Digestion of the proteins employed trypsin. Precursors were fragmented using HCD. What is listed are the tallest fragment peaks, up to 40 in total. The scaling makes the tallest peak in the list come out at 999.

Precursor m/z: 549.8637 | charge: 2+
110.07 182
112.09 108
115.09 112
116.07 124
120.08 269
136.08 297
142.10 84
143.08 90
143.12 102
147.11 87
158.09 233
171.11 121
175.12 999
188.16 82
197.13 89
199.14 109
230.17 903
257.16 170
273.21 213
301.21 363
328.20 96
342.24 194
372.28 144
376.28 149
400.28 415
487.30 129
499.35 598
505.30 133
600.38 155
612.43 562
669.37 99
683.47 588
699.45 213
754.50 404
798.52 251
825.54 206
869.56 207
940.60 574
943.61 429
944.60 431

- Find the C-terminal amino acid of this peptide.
  Arginine, symbol R.

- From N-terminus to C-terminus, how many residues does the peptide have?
  9 residues.

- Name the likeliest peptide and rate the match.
  #1 [TMT6plex]-AVVIAAAVR [99%]

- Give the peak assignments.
  175.12: y1, 487.30: y5, 600.38: y6, 699.45: y7, 798.52: y8, 301.21: b1, 400.28: b2, 499.35: b3, 612.43: b4, 683.47: b5, 754.50: b6, 825.54: b7, 158.09: y1-NH3, 257.16: y2-NH3, 328.20: y3-NH3, 273.21: a1, 372.28: a2, 115.09: internal AA-CO, 143.08: internal AA, 143.12: internal AV-CO, 171.11: internal AV, 199.14: internal VV, 112.09: immonium R-NH3, 230.17: cleaved tag

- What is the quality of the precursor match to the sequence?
  Calc. m/z 549.8635, error +0.4 ppm.

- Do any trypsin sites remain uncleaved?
  Zero missed sites.

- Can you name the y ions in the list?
  y1, y5, y6, y7 and y8.

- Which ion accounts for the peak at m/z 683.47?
  At m/z 683.47 the ion is b5, which denotes the first 5 residues (AVVIA), charge 1+.